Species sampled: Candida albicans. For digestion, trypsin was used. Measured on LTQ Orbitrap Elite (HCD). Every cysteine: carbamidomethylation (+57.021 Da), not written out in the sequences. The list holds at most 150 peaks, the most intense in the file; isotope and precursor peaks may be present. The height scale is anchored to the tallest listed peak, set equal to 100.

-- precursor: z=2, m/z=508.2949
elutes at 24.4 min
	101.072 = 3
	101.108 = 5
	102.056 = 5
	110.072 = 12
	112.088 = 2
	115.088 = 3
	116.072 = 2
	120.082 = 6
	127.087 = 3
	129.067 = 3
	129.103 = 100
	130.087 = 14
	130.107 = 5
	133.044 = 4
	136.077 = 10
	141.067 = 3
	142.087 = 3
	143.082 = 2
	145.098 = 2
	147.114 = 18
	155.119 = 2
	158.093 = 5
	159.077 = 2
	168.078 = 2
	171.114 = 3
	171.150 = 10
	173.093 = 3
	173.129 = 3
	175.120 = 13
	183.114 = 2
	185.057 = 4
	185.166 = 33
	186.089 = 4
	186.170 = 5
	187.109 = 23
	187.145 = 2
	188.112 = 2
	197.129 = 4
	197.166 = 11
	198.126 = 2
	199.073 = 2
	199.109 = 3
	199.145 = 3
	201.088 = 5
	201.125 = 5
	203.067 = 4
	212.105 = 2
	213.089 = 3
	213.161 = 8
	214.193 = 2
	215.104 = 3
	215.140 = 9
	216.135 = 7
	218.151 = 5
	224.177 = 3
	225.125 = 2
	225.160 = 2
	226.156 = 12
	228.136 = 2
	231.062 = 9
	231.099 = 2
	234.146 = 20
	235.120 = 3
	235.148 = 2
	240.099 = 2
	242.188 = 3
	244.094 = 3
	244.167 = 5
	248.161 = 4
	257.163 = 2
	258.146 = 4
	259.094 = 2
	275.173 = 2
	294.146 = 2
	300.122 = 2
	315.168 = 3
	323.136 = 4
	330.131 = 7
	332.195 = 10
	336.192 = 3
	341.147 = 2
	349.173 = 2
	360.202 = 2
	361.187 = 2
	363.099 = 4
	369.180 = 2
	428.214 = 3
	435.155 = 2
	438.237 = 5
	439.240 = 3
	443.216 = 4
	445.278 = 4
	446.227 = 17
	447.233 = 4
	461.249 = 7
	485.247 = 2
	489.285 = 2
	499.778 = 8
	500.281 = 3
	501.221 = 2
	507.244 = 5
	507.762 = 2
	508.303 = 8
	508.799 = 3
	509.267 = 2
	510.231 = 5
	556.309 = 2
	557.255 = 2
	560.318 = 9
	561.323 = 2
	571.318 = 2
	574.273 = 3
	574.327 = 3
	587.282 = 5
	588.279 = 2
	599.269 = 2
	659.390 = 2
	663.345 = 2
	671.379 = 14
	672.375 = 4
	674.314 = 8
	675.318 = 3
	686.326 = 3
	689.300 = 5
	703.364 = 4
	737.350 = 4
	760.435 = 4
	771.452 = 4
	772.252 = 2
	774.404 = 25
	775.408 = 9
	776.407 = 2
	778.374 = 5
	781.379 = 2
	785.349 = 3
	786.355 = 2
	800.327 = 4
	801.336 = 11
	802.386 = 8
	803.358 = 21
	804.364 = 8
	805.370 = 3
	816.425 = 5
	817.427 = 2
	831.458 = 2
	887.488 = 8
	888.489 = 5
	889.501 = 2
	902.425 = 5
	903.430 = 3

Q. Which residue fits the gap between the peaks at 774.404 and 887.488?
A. Gap of 113.084 observed, consistent with residue mass 113.084 for leucine or isoleucine (L/I).

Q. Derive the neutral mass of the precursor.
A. Using (m/z − 1.00728) × 2, the mass is 1014.575 Da.

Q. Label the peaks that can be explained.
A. 147.114: y1 +K; 218.151: y2 +A; 332.195: y3 +N; 445.278: y4 +I; 574.327: y5 +E; 703.364: y6 +E; 774.404: y7 +A; 887.488: y8 +I; 242.188: b2 +KI; 571.318: b5 +AEE; 129.103: y1-18; 130.087: y1-17; 201.125: y2-17; 315.168: y3-17; 556.309: y5-18; 224.177: b2-18; 225.160: b2-17; 101.108: a1; 214.193: a2; 499.778: precursor-17^2; 102.056: imm. E; 130.107: y1-18 isotope; 500.281: precursor-17^2 isotope; 775.408: y7 isotope; 776.407: y7 2nd isotope; 888.489: y8 isotope

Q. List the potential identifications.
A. KIAEEINAK
Posterior probability: 0.99
Runners-up: -

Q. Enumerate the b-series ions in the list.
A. b2 and b5.

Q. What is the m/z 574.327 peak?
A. The ion y5 accounts for m/z 574.327: the last 5 residues (EINAK), charge 1+.

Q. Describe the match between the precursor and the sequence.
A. By calculation the m/z is 508.2928, which means an error of +4.2 ppm.